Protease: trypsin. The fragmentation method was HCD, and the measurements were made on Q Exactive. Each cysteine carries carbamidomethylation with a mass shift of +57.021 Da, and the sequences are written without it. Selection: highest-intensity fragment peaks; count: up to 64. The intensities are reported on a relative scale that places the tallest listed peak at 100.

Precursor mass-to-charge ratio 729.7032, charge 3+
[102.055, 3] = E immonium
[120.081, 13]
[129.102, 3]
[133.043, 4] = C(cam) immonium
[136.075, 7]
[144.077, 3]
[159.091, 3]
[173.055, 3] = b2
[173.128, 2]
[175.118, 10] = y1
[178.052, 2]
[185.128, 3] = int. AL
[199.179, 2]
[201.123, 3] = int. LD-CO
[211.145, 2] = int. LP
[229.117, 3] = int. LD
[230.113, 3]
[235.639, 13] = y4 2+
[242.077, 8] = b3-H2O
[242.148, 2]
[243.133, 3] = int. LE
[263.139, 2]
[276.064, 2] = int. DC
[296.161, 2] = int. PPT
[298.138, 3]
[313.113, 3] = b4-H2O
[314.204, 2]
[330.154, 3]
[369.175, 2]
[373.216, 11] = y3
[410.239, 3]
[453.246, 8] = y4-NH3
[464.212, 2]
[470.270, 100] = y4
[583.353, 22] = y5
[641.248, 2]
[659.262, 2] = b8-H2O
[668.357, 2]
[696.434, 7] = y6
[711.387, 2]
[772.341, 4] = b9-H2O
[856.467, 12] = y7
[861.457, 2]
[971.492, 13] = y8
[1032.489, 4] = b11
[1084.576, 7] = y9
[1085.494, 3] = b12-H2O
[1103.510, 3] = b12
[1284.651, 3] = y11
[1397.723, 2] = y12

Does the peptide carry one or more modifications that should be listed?
No, nothing to report.

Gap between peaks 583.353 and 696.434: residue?
The distance between the peaks is 113.081, which fits the residue mass of leucine or isoleucine (L/I), 113.084.

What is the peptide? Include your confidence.
DGSASGTTLLEALDCILPPTR
Probability: 0.99

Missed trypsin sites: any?
None were missed.

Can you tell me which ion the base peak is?
m/z 470.270: y4, the last 4 residues (PPTR), charge 1+.

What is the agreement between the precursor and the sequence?
m/z calculated: 729.7036. Resulting error: -0.5 ppm.

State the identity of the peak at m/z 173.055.
m/z 173.055 is due to b2, that is, the first 2 residues (DG), charge 1+.